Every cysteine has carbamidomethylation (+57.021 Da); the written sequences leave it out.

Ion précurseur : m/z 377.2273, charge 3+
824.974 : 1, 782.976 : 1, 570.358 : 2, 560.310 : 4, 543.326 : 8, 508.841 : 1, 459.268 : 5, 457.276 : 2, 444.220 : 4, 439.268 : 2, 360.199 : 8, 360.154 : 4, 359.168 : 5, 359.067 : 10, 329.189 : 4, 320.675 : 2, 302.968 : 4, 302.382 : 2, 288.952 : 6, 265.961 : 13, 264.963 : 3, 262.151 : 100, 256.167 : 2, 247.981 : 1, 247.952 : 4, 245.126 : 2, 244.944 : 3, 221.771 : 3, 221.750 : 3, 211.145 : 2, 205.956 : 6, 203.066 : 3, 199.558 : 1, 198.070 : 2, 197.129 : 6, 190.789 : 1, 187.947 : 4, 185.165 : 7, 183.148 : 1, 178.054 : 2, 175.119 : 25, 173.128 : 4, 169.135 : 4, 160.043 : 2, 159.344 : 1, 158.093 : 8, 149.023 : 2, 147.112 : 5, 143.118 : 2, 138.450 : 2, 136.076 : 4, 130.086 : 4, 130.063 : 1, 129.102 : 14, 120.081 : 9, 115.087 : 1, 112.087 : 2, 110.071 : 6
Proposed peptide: KLGASLTVNAR
Confidence in the match: near certain, 98%
Runners-up: none
Chemical formula: C48H88N16O15
Theoretical neutral mass: 1128.6615 Da
Error: -1.3 ppm
Intensity explained: 17%
Bonds covered: 5 of 10
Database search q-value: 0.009
Observed mass: 1128.660 Da
Order not shown by the fragments: K1-S5, N9-A10
Identified fragments: 112.087 [immonium R-17]; 158.093 [y1-17]; 175.119 [y1]; 360.199 [y3]; 439.268 [b5-18]; 457.276 [b5]; 459.268 [y4]; 560.310 [y5]; 570.358 [b6]

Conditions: The proteins underwent trypsin digestion. For these measurements the instrument was Orbitrap Fusion. The software merged each recognised isotope cluster into one peak at charge 1.